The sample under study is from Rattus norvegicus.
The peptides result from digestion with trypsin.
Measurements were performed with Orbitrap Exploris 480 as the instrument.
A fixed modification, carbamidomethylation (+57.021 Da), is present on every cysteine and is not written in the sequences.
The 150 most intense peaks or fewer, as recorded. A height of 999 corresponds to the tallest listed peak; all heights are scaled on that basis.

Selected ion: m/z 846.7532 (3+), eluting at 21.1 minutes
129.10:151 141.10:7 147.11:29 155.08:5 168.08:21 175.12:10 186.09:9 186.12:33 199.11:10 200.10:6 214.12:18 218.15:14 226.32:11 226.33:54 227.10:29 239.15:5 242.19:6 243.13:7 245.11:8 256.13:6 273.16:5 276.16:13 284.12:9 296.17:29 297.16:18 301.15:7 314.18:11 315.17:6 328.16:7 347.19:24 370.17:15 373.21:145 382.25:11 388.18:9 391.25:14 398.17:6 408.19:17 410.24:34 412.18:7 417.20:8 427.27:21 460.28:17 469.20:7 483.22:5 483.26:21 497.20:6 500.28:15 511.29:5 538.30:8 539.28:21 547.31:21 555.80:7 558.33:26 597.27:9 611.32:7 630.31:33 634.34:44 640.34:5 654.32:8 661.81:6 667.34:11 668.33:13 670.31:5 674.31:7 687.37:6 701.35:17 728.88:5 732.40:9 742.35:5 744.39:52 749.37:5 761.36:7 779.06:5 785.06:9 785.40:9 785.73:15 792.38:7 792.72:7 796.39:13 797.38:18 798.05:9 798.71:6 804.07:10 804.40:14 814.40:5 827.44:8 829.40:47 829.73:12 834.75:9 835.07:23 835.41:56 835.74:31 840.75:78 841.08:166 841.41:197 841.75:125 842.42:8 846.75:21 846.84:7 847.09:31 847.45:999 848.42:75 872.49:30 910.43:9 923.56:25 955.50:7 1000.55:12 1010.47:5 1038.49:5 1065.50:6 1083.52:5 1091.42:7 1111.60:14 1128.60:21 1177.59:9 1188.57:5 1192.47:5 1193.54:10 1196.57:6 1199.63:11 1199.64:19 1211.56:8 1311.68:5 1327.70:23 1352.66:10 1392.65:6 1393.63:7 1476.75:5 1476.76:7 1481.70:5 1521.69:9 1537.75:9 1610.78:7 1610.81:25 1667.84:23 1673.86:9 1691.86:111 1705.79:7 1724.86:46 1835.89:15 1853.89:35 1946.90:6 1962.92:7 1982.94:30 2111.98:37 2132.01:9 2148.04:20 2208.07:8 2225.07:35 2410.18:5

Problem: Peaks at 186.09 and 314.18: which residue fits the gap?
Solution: Gap of 128.09 observed, consistent with residue mass 128.09 for lysine (K).

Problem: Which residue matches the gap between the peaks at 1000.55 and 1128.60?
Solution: The gap equals 128.05 and corresponds to glutamine (Q), which has a residue mass of 128.06.

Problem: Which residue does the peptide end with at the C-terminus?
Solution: K (lysine).

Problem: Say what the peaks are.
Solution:
147.11 y1
276.16 y2
373.21 y3
558.33 y5
687.37 y6
744.39 y7
872.49 y8
1000.55 y9
1128.60 y10
1199.63 y11
1327.70 y12
728.88 y13²⁺
1610.81 y15
1667.84 y16
1724.86 y17
1853.89 y18
1982.94 y19
2111.98 y20
2225.07 y21
785.06 y22³⁺
2410.18 y23
804.07 y23³⁺
186.09 b2
314.18 b3
427.27 b4
814.40 b7
1211.56 b12
670.31 b13²⁺
1083.52 b21²⁺
1196.57 b23²⁺
129.10 y1-H2O
555.80 y10-H2O²⁺
1835.89 y18-H2O
2208.07 y21-NH3
168.08 b2-H2O
296.17 b3-H2O
297.16 b3-NH3
410.24 b4-NH3
538.30 b5-H2O
539.28 b5-NH3
667.34 b6-H2O
668.33 b6-NH3
796.39 b7-H2O
910.43 b9-H2O
1193.54 b12-H2O
597.27 b12-H2O²⁺
1392.65 b14-H2O
1393.63 b14-NH3
1521.69 b15-NH3
1962.92 b19-H2O
1010.47 b20-H2O²⁺
2148.04 b21-H2O
840.75 precursor-H2O³⁺
841.08 precursor-NH3³⁺
155.08 int. GP
186.12 int. GK
199.11 int. PE-CO
200.10 int. QA
227.10 int. PE
242.19 int. KL
243.13 int. LE
284.12 int. PGE
315.17 int. KGE
328.16 int. QAQ
412.18 int. PGEQ
483.22 int. PGEQA
785.40 y22³⁺+i
785.73 y22³⁺+2i
804.40 y23³⁺+i
841.41 precursor-NH3³⁺+i
841.75 precursor-NH3³⁺+2i

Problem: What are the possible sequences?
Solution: QGKLEEEGGPGEQAQQKGEGKPEK
Estimated confidence: 99%